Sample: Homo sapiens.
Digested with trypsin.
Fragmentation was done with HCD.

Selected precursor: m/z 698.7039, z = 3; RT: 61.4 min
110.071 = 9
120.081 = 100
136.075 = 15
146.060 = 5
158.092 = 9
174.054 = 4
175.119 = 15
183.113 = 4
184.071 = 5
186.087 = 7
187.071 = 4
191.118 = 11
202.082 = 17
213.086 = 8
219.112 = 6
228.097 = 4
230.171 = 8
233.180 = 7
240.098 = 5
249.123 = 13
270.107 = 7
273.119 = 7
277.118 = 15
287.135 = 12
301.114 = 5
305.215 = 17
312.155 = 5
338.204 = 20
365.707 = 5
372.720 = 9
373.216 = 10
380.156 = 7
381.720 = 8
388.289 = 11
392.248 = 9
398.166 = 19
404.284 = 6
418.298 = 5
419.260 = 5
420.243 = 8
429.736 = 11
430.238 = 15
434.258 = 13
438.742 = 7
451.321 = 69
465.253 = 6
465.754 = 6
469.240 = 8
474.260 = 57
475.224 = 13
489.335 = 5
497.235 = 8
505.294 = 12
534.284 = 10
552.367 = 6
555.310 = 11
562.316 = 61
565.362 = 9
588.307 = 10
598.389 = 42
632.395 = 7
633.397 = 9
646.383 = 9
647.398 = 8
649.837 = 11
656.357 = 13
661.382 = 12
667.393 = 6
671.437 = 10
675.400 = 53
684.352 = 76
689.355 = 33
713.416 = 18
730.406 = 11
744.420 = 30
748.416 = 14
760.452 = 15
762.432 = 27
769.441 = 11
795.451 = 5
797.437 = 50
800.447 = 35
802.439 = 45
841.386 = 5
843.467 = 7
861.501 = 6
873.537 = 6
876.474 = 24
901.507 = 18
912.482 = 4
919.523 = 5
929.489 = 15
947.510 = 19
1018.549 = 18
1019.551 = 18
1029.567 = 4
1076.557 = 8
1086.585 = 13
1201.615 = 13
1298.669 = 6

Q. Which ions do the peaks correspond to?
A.
| m/z | ion |
|---|---|
| 451.321 | y1 |
| 598.389 | y2 |
| 713.416 | y3 |
| 800.447 | y4 |
| 929.489 | y5 |
| 465.253 | y5++ |
| 1076.557 | y6 |
| 434.258 | b1 |
| 505.294 | b2 |
| 562.316 | b3 |
| 675.400 | b4 |
| 762.432 | b5 |
| 876.474 | b6 |
| 947.510 | b7 |
| 1018.549 | b8 |
| 1201.615 | y8-NH3 |
| 744.420 | b5-H2O |
| 919.523 | a7 |
| 273.119 | int. SNA |
| 120.081 | imm(F) |
| 305.215 | whole tag |
| 465.754 | y5++ isotope |
| 1019.551 | b8 isotope |

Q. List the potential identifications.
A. (tmtpro)-EAGLSNAAFESDFK(tmtpro), probability 99%

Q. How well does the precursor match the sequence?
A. The m/z calculates to 698.7048, so the error is -1.3 ppm.

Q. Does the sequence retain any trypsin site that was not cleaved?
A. The peptide contains none.

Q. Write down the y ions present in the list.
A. y1, y2, y3, y4, y5 and y6.

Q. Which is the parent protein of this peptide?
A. Kinesin-like protein KIF18A (KIF18A, Q8NI77), residues 589 to 602.